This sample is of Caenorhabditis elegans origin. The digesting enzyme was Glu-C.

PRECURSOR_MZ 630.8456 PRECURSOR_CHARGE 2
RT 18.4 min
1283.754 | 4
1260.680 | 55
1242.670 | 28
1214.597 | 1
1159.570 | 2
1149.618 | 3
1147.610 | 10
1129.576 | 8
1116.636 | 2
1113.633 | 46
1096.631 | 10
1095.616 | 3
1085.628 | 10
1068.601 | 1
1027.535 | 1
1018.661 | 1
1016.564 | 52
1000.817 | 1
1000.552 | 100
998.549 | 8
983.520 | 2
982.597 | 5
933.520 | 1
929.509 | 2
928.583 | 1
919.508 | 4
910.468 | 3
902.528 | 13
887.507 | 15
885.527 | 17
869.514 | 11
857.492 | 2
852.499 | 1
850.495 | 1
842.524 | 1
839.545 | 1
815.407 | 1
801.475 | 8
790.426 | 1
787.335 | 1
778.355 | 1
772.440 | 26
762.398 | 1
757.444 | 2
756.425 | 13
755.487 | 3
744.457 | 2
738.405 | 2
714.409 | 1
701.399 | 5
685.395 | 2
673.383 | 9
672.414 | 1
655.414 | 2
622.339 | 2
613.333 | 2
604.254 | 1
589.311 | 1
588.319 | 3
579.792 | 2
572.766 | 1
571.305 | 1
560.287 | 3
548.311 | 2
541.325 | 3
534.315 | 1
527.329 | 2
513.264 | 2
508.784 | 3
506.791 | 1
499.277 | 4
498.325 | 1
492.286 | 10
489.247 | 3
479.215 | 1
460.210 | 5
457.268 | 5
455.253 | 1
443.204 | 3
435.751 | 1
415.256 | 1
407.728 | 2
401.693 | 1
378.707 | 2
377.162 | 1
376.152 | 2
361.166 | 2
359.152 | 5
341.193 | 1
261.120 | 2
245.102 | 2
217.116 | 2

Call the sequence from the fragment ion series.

The precursor's neutral mass is 1259.677 Da, given m/z 630.8456 and charge 2+.

Reading the y ions from the C-terminus, with water plus a proton (19.018) as the start:
y ion 489.247: +470.229 = a gap of unknown composition
y ion 560.287: +71.040 = A
y ion 673.383: +113.096 = L/I
y ion 801.475: +128.092 = K
y ion 902.528: +101.053 = T
y ion 1016.564: +114.036 = N
y ion 1147.610: +131.046 = M
Beyond the last y ion, up to the whole peptide (MH+): 113.07 = L/I

b ladder (N-terminus first), start = proton (1.007):
b ion 588.319: +587.312 = a gap of unknown composition
b ion 701.399: +113.080 = L/I
b ion 772.440: +71.041 = A
b ion 885.527: +113.087 = L/I
b ion 1000.552: +115.025 = D
b ion 1113.633: +113.081 = L/I
(MH+ - H2O) less the final b ion: 129.04 = E

Calculated mass 1259.680 Da; matched peptide LMNTKLALDLE. The mass differences alone cannot distinguish L from I.

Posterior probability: 99%
Matched peaks: {"489.247": "y4", "560.287": "y5", "673.383": "y6", "801.475": "y7", "902.528": "y8", "1016.564": "y9", "508.784": "y9^2", "1147.610": "y10", "588.319": "b5", "701.399": "b6", "772.440": "b7", "885.527": "b8", "1000.552": "b9", "1113.633": "b10", "998.549": "y9-18", "1129.576": "y10-18", "443.204": "b4-17", "983.520": "b9-17", "1095.616": "b10-18", "548.311": "b10-18^2", "622.339": "precursor-17^2"}